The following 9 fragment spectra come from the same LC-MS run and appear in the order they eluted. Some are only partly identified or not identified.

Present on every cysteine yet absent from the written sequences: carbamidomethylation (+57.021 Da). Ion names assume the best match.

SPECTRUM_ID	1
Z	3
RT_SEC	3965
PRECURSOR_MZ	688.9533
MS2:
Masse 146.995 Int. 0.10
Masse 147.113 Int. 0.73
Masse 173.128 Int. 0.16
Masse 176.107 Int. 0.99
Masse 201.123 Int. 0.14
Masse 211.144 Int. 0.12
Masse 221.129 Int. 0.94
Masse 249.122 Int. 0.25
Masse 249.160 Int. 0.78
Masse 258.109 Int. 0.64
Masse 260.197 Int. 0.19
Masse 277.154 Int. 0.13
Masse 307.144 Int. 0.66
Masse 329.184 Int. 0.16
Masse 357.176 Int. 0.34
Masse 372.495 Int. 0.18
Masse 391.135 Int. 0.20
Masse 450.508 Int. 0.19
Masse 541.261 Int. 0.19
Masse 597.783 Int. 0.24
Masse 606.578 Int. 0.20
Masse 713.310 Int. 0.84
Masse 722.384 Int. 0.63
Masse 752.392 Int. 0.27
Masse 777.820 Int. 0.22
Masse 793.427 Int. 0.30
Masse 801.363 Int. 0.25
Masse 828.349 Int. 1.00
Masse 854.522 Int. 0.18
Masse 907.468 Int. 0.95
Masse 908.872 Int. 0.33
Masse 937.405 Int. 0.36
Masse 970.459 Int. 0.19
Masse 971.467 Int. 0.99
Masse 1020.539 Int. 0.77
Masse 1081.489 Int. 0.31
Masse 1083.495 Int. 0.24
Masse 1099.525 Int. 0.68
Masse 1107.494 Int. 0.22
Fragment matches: y1 +K (147.11), y2 +C (307.14), y5 +CFV (713.31), y7 +HS (937.41), y9 +GI (1107.49), y10++ +S (597.78), y13++ +ECA (777.82), y14++ +T (828.35), b2 +FT (249.12), a2 (221.13), internal-ASGI (329.18)
Candidates, best first:
1. FTCTECASGIHSCFVCK with an M+1 precursor - 99%
Modifications: only the fixed ones
Bond coverage: 9 of 16
Observed mass: 2063.838 Da (M+1 peak)

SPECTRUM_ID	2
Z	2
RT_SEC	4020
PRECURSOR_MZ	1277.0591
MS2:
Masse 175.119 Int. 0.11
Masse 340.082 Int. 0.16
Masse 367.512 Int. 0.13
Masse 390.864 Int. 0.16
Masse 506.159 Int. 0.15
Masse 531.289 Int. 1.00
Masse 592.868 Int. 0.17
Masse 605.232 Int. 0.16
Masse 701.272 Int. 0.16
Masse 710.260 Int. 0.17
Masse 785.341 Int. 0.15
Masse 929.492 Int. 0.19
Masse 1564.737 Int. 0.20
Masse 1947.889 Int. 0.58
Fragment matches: y1 +R (175.12), y5 (531.29), y15 (1564.74), y19 (1947.89), b4 (506.16), b5 +V (605.23)
Candidates, best first:
1. EESCVPASQETSLGQDTSDPASTR with an M+1 precursor - 60%
Observed mass: 2552.104 Da (M+1 peak)

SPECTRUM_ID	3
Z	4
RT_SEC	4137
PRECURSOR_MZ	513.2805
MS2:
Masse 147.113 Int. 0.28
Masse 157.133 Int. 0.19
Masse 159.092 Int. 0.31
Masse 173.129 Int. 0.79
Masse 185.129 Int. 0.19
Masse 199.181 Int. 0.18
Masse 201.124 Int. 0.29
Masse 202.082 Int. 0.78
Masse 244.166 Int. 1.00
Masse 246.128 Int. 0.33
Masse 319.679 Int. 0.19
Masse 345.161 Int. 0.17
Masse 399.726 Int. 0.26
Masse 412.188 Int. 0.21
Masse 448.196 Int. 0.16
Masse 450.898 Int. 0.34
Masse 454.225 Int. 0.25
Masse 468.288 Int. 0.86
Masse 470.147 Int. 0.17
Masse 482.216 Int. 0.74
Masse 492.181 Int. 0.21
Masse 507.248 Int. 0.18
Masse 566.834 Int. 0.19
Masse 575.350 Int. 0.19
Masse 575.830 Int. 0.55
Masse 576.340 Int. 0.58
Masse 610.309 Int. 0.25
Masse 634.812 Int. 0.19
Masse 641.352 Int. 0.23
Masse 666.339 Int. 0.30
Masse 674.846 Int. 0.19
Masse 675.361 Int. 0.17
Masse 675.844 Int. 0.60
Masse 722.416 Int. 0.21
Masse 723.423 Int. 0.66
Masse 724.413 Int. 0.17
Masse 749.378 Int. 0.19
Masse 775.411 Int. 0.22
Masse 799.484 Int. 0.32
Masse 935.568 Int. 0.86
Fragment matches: y1 +K (147.11), y2 +P (244.17), y8 (935.57), y8++ (468.29), y11++ +GGT (575.83), y12++ +M (641.35), b3 +CLA (345.16), b4 +H (482.22), b6 +LA (666.34), y6-NH3 (722.42), b7-H2O (749.38), a2 (246.13), a4 (454.23), internal-LA-CO (157.13), internal-LA (185.13), y6-NH3 iso1 (723.42)
Candidates, best first:
1. CLAHLATMGGTPVERPLPK with an M+2 precursor - 90%
Modifications: only the fixed ones
Bond coverage: 8 of 18
Observed mass: 2049.093 Da (M+2 peak)

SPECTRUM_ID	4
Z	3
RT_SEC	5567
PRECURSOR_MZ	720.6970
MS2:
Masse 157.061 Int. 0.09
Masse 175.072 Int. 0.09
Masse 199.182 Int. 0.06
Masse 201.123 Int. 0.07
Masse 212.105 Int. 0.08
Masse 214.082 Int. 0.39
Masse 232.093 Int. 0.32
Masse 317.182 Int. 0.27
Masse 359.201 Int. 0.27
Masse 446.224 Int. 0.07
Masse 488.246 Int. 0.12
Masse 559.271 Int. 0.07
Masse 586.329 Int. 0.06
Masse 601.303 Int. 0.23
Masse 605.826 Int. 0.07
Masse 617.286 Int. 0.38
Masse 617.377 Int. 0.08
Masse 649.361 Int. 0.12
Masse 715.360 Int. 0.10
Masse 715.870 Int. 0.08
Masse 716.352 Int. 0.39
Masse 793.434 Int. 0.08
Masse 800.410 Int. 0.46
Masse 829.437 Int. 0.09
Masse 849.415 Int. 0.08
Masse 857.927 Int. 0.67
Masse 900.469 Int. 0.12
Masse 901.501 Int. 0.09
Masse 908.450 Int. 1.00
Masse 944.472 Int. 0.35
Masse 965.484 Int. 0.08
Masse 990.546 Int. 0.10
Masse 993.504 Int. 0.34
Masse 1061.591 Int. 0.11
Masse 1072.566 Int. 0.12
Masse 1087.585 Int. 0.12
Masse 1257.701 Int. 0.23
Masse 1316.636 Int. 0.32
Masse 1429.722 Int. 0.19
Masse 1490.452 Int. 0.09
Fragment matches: y3 +SPR (359.20), y4 +E (488.25), y5 +E (617.29), y6 +V (716.35), y7 +I (829.44), y8 +D (944.47), y9 +K (1072.57), y10++ +E (601.30), y11 +D (1316.64), y12 +L (1429.72), y12++ (715.36), y14++ +GI (800.41), y15++ +N[Deamidated] (857.93), y16++ +T (908.45), y18++ +GL (993.50), b2 +SS (175.07), b3 +G (232.09), b5 +LT (446.22), y15-NH3++ (849.42), b2-H2O (157.06), b3-H2O (214.08)
Candidates, best first:
1. SSGLTN[Deamidated]GILDEKDIVEESPR - 99%
Modifications: deamidation on N6
Bond coverage: 15 of 19
Observed mass: 2159.069 Da

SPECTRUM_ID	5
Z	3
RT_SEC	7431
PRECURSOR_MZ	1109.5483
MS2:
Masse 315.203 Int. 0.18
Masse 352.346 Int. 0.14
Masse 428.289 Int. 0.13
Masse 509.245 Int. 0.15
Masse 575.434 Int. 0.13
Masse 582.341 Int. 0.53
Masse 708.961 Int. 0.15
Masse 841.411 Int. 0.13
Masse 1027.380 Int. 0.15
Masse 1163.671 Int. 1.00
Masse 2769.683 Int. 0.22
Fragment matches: y3 +PAK (315.20), y4 +L (428.29), y12 (1163.67), y12++ (582.34)
Candidates, best first:
1. ATEGGGEALSGGPECEVPLMGYPGPSLQGVLPAK with an M+1 precursor - 60%
Observed mass: 3325.623 Da (M+1 peak)

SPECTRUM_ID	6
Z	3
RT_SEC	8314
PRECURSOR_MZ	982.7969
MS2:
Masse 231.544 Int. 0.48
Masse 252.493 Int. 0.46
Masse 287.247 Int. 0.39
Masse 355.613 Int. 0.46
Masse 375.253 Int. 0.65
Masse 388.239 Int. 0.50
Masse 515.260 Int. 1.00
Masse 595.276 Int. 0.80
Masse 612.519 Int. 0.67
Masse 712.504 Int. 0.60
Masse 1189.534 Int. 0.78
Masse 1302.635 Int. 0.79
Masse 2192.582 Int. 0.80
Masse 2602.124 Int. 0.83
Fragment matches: y4 (515.26), y10 (1189.53), y10++ (595.28), y11 +I (1302.64)
Candidates, best first:
1. PSASCDVLLDDIEDIISQEDSKPQDR with an M+1 precursor - 60%
Observed mass: 2945.369 Da (M+1 peak)

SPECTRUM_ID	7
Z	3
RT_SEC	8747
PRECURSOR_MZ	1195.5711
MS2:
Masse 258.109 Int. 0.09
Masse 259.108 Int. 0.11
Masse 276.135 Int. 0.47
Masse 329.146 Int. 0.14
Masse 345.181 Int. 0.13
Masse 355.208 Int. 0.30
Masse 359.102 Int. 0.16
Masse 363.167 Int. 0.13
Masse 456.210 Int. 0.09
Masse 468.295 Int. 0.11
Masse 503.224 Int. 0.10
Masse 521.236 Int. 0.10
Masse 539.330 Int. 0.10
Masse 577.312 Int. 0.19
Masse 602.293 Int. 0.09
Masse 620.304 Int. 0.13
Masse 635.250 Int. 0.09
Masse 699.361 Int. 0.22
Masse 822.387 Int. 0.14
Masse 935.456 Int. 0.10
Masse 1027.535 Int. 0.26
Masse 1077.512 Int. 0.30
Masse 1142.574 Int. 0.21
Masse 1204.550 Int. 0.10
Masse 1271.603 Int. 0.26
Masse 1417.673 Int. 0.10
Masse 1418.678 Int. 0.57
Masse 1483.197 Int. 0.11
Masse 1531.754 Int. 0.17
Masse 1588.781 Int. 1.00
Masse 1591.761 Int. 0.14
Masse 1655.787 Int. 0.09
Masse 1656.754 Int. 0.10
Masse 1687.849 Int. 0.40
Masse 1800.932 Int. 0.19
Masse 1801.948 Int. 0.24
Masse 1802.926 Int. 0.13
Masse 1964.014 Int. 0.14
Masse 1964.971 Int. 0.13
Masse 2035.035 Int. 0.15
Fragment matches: y3 +HAK (355.21), y4 +I (468.30), y5 +A (539.33), y6 +C (699.36), y9 +TNL (1027.54), y11 +ED (1271.60), y12 +F (1418.68), y13 +L (1531.75), y14 +G (1588.78), y15 +V (1687.85), y16 +L (1800.93), y18 +AY (2035.04), y26++ (1483.20), b2 +FQ (276.14), b3 +S (363.17), b5 +SA (521.24), b6 +V (620.30), b2-NH3 (259.11), b5-H2O (503.22), b6-H2O (602.29), internal-QE (258.11), internal-QEA (329.15), y16 iso1 (1801.95)
Candidates, best first:
1. FQSSAVM[Oxidation]ALQEACE[Dehydrated]AYLVGLFEDTNLCAIHAK - 45%
2. FQSSAVM[Oxidation]ALQE[Dehydrated]ACEAYLVGLFEDTNLCAIHAK - 40%
Observed mass: 3583.691 Da

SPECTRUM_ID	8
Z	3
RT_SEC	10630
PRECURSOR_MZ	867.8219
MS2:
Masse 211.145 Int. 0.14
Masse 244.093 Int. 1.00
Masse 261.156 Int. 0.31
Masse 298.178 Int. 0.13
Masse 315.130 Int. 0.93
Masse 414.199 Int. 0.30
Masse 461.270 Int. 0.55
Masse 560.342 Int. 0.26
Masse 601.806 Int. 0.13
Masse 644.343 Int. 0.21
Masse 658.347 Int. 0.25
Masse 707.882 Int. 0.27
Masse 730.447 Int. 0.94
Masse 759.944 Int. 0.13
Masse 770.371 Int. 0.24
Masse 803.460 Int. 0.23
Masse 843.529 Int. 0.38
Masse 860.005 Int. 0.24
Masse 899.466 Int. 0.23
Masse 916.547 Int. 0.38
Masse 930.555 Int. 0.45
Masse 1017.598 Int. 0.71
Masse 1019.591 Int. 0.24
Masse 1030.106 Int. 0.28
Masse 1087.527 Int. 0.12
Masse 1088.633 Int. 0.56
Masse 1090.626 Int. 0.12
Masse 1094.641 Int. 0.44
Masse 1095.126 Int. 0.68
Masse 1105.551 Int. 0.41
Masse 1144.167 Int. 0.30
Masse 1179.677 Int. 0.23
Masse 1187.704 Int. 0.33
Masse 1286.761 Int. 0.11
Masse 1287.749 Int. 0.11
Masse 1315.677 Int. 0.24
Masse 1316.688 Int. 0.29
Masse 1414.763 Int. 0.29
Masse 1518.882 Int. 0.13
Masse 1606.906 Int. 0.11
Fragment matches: no ion series assigned
Candidates, best first: not identified
Observed mass: 2600.444 Da

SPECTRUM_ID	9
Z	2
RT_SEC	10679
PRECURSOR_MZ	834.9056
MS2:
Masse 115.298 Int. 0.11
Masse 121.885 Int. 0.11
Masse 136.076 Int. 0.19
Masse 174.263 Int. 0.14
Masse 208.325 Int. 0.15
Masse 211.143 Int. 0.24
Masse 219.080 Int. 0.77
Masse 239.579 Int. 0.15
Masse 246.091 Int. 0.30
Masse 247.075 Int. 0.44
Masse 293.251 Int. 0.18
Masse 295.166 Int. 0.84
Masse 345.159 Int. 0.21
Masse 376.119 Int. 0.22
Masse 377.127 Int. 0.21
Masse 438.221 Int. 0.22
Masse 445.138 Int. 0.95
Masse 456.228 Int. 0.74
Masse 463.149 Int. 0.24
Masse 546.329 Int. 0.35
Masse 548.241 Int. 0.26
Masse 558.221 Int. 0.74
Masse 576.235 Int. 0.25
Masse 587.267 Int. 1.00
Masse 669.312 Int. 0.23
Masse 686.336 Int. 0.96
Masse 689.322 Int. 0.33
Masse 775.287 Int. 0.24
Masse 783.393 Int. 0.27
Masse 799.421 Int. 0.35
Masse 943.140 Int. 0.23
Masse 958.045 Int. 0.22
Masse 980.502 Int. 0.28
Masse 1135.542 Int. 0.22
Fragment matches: y2 +IY (295.17), y8 (980.50), b2 +DM (247.08), b3 +E (376.12), b4 +S (463.15), b5 +L (576.24), b6 +L (689.32), b4-H2O (445.14), b5-H2O (558.22), a2 (219.08), a5 (548.24), internal-LP (211.14), internal-MN (246.09), internal-NMV (345.16), internal-PLMN (456.23), internal-PLMNM (587.27), internal-PLMNMV (686.34), imm. Y (136.08)
Candidates, best first:
1. DMESLLPLMNMVIY - 90%
Modifications: none
Bond coverage: 6 of 13
Observed mass: 1667.797 Da
Peptide ends: one end was not made by the enzyme

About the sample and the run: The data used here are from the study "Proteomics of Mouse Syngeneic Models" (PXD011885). Organism: Mus musculus. Enzyme used for proteolysis: trypsin. The instrument in this experiment was Q Exactive; ions were fragmented by HCD.